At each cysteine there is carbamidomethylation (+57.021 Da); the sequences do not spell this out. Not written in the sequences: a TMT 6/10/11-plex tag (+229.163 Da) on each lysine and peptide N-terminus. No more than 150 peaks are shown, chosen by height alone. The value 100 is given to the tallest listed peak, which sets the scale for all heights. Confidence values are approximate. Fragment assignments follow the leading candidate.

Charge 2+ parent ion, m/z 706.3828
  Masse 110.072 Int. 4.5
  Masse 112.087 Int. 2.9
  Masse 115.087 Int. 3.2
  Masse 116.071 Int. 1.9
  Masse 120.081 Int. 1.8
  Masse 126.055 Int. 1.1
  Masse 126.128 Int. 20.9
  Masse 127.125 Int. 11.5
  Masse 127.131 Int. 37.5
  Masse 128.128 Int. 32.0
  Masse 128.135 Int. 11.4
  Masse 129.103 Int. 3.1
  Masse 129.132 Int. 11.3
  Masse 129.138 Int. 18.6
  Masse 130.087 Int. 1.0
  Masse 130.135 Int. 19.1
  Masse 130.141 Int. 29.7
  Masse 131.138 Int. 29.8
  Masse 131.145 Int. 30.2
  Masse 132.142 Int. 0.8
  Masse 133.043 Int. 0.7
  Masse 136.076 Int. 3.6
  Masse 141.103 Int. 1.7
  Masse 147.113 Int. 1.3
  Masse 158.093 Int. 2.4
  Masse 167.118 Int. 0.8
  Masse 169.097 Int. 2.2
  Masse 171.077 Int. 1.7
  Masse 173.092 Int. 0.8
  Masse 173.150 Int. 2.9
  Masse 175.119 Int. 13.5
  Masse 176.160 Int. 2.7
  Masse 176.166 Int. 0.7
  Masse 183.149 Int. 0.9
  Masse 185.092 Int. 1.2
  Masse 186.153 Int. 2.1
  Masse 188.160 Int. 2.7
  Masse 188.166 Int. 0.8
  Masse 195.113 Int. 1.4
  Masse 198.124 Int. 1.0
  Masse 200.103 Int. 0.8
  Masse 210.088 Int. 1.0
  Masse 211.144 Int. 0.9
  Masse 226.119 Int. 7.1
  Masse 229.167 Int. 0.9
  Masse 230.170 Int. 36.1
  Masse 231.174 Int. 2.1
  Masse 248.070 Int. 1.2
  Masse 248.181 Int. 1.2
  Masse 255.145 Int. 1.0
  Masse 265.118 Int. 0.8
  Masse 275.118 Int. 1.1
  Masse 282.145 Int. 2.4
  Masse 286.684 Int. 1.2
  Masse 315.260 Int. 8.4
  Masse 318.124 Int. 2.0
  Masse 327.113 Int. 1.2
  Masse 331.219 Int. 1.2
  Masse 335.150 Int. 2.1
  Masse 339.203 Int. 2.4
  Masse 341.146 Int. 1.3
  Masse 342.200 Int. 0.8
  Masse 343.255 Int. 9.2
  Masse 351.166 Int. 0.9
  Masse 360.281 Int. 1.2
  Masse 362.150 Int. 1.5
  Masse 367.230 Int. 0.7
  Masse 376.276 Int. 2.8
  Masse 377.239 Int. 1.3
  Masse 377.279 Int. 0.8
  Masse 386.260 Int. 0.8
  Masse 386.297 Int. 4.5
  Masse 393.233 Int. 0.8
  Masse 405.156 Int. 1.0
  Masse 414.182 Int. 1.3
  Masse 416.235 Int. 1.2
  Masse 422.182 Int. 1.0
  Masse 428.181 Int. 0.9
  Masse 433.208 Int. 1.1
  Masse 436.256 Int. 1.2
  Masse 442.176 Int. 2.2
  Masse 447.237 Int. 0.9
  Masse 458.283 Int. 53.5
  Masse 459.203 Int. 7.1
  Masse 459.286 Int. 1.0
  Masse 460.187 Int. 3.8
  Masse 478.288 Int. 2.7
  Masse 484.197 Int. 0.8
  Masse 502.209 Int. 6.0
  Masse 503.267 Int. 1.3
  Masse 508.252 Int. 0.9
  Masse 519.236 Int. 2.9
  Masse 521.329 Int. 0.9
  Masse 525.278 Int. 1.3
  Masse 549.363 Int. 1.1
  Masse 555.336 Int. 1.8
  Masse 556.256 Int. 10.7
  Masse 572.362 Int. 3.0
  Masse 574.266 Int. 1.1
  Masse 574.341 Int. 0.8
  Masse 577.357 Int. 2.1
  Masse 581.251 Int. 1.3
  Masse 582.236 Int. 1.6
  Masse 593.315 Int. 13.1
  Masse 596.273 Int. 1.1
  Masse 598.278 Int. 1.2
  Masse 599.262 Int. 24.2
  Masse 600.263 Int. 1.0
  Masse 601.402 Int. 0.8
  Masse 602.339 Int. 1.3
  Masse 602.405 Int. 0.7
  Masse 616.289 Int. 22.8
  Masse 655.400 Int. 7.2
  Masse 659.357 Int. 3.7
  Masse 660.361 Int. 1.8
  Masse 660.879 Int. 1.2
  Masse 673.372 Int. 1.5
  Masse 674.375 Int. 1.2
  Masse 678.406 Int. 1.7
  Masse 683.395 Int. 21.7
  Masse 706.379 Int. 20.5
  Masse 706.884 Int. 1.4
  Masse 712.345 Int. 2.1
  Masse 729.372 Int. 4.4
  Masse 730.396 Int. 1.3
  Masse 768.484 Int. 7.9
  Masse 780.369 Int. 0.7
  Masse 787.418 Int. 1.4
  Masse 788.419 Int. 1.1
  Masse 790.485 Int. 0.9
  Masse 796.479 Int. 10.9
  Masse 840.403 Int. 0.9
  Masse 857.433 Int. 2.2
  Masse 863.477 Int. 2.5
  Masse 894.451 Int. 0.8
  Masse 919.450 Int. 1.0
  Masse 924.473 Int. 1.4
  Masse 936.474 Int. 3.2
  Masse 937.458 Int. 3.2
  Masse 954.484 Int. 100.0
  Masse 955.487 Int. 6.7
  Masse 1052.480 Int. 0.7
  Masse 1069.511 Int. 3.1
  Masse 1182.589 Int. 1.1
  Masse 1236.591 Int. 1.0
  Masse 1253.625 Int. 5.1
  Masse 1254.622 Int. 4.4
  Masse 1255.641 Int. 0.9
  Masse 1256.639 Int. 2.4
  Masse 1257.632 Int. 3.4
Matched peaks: 175.119 = y_1 +R, 335.150 = y_2 +C, 422.182 = y_3 +S, 519.236 = y_4 +P, 616.289 = y_5 +P, 729.372 = y_6 +L, 857.433 = y_7 +Q, 954.484 = y_8 +P, 1069.511 = y_9 +D, 343.255 = b_1 +L, 458.283 = b_2 +D, 555.336 = b_3 +P, 683.395 = b_4 +Q, 796.479 = b_5 +L, 158.093 = y_1-NH3, 318.124 = y_2-NH3, 405.156 = y_3-NH3, 502.209 = y_4-NH3, 598.278 = y_5-H2O, 599.262 = y_5-NH3, 712.345 = y_6-NH3, 840.403 = y_7-NH3, 936.474 = y_8-H2O, 937.458 = y_8-NH3, 1052.480 = y_9-NH3, 315.260 = a_1, 655.400 = a_4, 768.484 = a_5, 706.379 = precursor++, 167.118 = int. PP-CO, 183.149 = int. LP-CO, 185.092 = int. PS, 195.113 = int. PP, 198.124 = int. PQ-CO, 211.144 = int. LP, 226.119 = int. PQ, 248.070 = int. SC, 282.145 = int. PPS, 339.203 = int. PQL, 341.146 = int. DPQ, 436.256 = int. PQLP, 442.176 = int. PPSC, 112.087 = R-NH3 immonium, 133.043 = C(cam) immonium, 230.170 = whole tag, 126.128 = reporter, 127.125 = reporter, 127.131 = reporter, 128.128 = reporter, 128.135 = reporter, 129.132 = reporter, 129.138 = reporter, 130.135 = reporter, 130.141 = reporter, 131.138 = reporter, 131.145 = reporter, 132.142 = reporter isotope, 231.174 = whole tag isotope, 459.286 = b_2 isotope, 600.263 = y_5-NH3 isotope, 706.884 = precursor++ isotope, 955.487 = y_8 isotope
What it could be:
1. LDPQLPPSCR 99%
Modified residues: only the fixed ones | Elemental formula: C58[13C]4H103N16[15N]O18S | Precursor error: +1.3 ppm | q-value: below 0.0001 | Species: Drosophila melanogaster | Precursor neutral mass: 1410.751 Da

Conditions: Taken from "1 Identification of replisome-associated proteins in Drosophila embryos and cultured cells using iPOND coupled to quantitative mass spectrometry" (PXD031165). Source species: Drosophila melanogaster. EdU pulse (about 10 min) or thymidine chase (30 min), formaldehyde fixation, click biotinylation, streptavidin capture; trypsin digestion, TMT10plex labelling, MudPIT LC-MS/MS on Exploris 480 (embryos) or Q Exactive HF (S2 cells), Proteome Discoverer search results. Digest: trypsin. Peptide fragmentation: HCD.